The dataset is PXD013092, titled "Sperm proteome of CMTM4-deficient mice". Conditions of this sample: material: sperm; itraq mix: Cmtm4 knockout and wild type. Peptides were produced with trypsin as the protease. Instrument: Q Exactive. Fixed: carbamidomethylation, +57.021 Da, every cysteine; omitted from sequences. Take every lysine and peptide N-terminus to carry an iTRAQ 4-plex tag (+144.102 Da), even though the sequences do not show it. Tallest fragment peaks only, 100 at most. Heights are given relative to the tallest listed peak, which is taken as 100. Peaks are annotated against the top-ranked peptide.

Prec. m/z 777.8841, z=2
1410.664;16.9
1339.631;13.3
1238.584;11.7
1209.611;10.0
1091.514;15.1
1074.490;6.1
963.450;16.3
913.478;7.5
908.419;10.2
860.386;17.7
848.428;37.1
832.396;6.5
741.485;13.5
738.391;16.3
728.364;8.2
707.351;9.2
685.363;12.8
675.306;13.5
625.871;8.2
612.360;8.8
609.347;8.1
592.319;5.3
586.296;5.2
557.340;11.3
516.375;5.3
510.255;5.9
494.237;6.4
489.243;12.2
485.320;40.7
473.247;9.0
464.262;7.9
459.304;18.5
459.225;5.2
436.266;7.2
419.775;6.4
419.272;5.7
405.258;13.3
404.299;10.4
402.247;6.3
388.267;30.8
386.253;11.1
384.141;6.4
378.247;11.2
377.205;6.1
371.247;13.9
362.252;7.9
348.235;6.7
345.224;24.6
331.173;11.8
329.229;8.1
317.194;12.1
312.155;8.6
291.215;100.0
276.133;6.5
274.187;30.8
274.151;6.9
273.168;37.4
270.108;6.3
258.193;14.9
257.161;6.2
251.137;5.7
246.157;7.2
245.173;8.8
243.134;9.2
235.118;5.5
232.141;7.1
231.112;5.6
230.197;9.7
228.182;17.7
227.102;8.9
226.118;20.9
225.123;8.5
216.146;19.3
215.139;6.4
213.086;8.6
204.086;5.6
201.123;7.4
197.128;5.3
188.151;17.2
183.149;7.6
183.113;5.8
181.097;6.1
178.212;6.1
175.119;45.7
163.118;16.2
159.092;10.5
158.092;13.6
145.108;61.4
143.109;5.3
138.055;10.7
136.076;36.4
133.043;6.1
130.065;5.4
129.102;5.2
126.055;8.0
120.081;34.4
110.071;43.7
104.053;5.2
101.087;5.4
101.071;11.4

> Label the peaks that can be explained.
y(1) 175.119, y(2) 274.187, y(7) 848.428, y(8) 963.450, y(9) 1091.514, y(10) 1238.584, y(11) 1339.631, b(1) 216.146, b(2) 317.194, b(3) 464.262, b(4) 592.319, b(5) 707.351, b(7) 908.419, y(1)-NH3 158.092, y(2)-NH3 257.161, y(9)-NH3 1074.490, a(1) 188.151, a(3) 436.266, immonium Q 101.071, immonium M 104.053, immonium F 120.081, tag ion 145.108

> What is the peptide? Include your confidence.
ATFQDSNMLEVR
P(correct): 99%

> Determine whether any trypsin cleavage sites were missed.
No, none.